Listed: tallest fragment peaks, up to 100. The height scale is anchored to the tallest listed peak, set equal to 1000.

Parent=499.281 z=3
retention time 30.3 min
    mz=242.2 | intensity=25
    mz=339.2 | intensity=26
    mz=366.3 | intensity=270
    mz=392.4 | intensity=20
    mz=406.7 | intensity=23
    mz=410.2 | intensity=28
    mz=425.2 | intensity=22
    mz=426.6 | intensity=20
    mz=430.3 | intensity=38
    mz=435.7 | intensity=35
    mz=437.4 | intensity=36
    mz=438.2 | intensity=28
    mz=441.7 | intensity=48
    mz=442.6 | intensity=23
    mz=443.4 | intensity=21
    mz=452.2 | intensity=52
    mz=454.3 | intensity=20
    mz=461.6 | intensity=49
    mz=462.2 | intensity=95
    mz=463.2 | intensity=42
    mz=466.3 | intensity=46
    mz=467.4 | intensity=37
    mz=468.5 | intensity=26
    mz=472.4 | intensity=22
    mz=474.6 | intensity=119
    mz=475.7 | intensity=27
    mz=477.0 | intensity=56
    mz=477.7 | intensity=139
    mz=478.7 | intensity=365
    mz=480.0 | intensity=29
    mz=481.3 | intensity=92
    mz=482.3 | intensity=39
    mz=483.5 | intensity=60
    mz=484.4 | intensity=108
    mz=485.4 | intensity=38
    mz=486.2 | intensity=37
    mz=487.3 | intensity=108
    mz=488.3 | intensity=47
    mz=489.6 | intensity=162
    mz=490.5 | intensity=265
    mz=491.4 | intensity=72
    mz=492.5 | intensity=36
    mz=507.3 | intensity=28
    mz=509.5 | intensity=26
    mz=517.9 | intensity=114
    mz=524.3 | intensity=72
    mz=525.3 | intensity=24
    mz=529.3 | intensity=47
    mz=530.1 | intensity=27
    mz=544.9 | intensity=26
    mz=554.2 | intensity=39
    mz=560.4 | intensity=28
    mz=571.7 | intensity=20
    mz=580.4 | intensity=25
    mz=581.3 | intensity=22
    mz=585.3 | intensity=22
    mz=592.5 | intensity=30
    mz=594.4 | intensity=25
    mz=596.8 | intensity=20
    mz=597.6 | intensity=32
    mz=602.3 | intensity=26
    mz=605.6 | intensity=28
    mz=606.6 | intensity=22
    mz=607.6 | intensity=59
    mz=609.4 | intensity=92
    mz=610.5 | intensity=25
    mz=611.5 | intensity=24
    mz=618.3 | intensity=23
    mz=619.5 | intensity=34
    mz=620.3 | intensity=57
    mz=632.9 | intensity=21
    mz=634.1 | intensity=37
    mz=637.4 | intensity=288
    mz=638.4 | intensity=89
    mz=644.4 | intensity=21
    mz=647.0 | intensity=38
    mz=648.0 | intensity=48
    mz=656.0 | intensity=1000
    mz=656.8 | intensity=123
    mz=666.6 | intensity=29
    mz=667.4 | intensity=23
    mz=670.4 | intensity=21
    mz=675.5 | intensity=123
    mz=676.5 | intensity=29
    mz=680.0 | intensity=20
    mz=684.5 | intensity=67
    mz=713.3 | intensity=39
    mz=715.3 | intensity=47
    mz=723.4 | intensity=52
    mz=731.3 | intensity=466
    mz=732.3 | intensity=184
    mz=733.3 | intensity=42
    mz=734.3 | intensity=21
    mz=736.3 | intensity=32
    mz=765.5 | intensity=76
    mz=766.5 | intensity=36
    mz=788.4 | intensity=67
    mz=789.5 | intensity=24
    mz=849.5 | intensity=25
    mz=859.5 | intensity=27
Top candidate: (+57.02)-KPAAVLKPGDWEK
Match probability: 65%
Measured neutral mass: 1494.821 Da
Interpreted peaks: 462.2 y_3, 731.3 y_6, 366.3 y_6²⁺, 859.5 y_7, 656.0 y_12²⁺, 425.2 b_4, 524.3 b_5, 637.4 b_6, 765.5 b_7, 517.9 b_10²⁺, 675.5 b_12²⁺, 477.7 y_8-H2O²⁺, 525.3 b_5+i, 638.4 b_6+i, 732.3 y_6+i, 766.5 b_7+i

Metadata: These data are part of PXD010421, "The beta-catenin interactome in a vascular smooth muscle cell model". The sample comes from Rattus norvegicus. Enzyme used for proteolysis: trypsin. Fragment spectra were generated by CID and measured on LTQ Orbitrap Elite. The fragment scans are low resolution (about ±0.5 m/z).